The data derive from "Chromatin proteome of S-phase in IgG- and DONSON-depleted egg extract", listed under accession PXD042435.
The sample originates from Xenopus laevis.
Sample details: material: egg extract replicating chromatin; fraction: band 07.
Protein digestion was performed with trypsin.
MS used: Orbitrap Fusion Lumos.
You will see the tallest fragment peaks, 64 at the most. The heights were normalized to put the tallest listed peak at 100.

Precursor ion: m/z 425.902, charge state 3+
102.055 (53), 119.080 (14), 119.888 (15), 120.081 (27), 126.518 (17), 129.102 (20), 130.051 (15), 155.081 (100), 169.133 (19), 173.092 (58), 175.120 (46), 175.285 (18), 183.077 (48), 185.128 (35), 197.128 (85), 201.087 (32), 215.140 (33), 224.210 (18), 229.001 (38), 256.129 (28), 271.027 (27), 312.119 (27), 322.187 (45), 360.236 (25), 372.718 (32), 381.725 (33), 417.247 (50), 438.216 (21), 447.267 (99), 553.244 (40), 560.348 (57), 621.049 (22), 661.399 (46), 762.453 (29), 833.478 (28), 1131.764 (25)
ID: EAELATTLSGKR
Confidence in the match: 0.99
Mods: none | Molecular formula: C53H94N16O20 | Calculated mass: 1274.6830 Da | Residues whose order the peaks leave open: E1-A2, E3-L4, G10-K11
Annotation:
102.055	a1
173.092	a2
175.120	y1
183.077	b2-H2O
185.128	int LA
197.128	int TL-H2O
201.087	b2
215.140	int TL
312.119	b3-H2O
360.236	y3
372.718	y7-H2O 2+
381.725	y7 2+
417.247	y8 2+
447.267	y4
560.348	y5
661.399	y6
762.453	y7
833.478	y8